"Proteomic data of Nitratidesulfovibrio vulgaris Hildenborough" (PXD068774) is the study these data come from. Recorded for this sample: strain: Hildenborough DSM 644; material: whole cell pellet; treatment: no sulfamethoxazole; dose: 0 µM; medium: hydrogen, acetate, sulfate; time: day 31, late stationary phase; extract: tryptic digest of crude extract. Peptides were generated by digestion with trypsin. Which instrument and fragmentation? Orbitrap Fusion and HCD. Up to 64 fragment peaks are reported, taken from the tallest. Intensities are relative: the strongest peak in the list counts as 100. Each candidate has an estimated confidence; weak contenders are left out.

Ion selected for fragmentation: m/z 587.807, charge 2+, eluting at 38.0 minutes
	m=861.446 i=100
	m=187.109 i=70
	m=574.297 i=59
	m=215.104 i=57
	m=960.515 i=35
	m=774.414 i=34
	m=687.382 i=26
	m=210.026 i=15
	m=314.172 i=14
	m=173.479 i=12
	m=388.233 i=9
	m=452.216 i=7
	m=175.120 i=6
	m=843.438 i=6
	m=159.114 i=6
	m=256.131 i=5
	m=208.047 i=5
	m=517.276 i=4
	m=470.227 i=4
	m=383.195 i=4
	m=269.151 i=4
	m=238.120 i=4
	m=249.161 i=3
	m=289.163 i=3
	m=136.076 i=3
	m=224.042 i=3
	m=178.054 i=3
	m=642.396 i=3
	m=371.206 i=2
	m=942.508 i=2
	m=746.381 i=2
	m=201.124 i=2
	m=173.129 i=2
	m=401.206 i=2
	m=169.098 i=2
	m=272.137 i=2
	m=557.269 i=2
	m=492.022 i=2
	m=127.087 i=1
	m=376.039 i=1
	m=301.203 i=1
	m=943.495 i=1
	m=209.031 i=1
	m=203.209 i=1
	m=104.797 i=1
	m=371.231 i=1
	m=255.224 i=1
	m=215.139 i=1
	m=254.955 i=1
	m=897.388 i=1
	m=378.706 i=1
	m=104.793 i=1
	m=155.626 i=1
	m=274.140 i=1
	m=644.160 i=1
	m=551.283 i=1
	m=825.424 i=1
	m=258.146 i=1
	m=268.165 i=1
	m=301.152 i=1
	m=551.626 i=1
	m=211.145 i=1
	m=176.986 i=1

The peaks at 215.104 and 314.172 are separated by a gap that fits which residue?
The spacing comes out at 99.068. That corresponds to valine (V), residue mass 99.068.

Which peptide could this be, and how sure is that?
DVVSSIGEVNR
Assignment confidence: confident, 99%

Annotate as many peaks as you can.
173.13 = int SI-CO, 175.12 = y1, 187.11 = a2, 201.12 = int SI, 215.10 = b2, 256.13 = int VSS-H2O, 258.15 = int SIG, 272.14 = y2-NH3, 274.14 = int VSS, 289.16 = y2, 314.17 = b3, 371.21 = y3-NH3, 378.71 = y7-H2O 2+, 383.20 = b4-H2O, 388.23 = y3, 401.21 = b4, 470.23 = b5-H2O, 517.28 = y4, 557.27 = y5-NH3, 574.30 = y5, 687.38 = y6, 774.41 = y7, 843.44 = y8-H2O, 861.45 = y8, 942.51 = y9-H2O, 943.50 = y9-NH3, 960.52 = y9

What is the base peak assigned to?
It is y8 at m/z 861.446: the last 8 residues (SSIGEVNR), charge 1+.

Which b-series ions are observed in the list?
b2, b3 and b4.

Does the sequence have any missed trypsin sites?
None.